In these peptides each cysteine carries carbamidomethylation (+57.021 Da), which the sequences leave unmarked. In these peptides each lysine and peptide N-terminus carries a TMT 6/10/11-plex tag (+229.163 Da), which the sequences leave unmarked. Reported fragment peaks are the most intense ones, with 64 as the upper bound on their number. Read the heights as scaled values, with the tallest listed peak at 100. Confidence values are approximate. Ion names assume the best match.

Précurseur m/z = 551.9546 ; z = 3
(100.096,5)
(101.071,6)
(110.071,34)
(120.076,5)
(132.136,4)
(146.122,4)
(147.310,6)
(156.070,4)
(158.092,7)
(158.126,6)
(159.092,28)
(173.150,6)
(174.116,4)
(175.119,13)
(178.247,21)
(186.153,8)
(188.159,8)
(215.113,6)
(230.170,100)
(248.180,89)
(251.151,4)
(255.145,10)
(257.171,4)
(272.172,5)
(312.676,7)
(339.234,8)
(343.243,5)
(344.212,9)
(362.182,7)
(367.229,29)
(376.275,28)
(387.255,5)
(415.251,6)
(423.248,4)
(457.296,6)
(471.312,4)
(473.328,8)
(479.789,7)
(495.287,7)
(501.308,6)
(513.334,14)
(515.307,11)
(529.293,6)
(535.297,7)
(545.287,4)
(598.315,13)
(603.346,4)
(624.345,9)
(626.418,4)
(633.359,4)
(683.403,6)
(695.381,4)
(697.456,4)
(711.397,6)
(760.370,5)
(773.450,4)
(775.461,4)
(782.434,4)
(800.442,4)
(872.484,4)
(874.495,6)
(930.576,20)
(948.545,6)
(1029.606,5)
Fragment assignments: y1 175.119; y2 272.172; y4 545.287; y6 760.370; b1 367.229; b3 624.345; b3++ 312.676; b4 695.381; y1-NH3 158.092; y2-NH3 255.145; b2-H2O 535.297; a1 339.234; immonium Q 101.071; immonium H 110.071; immonium W 159.092; intact tag 230.170
Match: HWAAAQSQCLPR
Chance of being right: 99%
Modified residues: only the fixed ones
Chemical formula: C69[13C]4H113N22[15N]O19S
Calculated monoisotopic mass: 1652.8408 Da
Bonds covered: 7 of 11
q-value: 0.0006
Observed mass: 1652.842 Da

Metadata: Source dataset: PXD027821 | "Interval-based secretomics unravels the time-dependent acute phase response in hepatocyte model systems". The sample derives from Homo sapiens. The study measures time-resolved protein secretion of the hepatocyte cell lines HepG2 and HepaRG after acute-phase stimulation with IL1b or IL6, using short serum-free collection windows over several days. It also tests ADAM and matrix metalloprotease inhibitors, such as TAPI-0, for their effect on cell surface shedding. Samples were multiplexed with TMT labels. Conditions of this sample: material: secretome (cell culture supernatant). The digest was prepared with trypsin. Instrument | Q Exactive.